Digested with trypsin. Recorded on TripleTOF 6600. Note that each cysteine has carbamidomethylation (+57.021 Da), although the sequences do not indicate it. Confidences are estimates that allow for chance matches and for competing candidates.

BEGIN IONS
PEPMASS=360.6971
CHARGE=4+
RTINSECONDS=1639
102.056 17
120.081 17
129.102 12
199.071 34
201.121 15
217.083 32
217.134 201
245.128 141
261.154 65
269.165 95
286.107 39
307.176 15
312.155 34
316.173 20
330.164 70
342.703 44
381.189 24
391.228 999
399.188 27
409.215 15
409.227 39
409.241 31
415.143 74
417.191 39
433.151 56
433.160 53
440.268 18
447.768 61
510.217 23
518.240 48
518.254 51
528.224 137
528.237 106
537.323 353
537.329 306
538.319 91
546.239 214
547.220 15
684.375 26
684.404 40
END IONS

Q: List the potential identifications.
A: ISESEIPFPHRK
Confidence: 95%
Next best: ISESELPFPHRK (confidence 5%)

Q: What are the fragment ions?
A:
| m/z | ion |
|---|---|
| 391.228 | y6 2+ |
| 537.323 | y4 |
| 546.239 | b5 |
| 217.134 | int PF-CO |
| 245.128 | int PF |
| 528.224 | b5-H2O |
| 269.165 | y4 2+ |
| 538.319 | y4 iso1 |
| 330.164 | b3 |
| 261.154 | y6 3+ |
| 447.768 | y7 2+ |
| 433.151 | int SESE |
| 518.240 | a5 |
| 342.703 | y5 2+ |
| 684.404 | y5 |
| 417.191 | b4 |
| 199.071 | int SE-H2O |
| 312.155 | b3-H2O |
| 217.083 | int SE |
| 399.188 | b4-H2O |
| 440.268 | y3 |
| 120.081 | imm. F |
| 102.056 | imm. E |
| 201.121 | b2 |
| 129.102 | y1-H2O |

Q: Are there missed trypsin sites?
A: 1 found, after R11.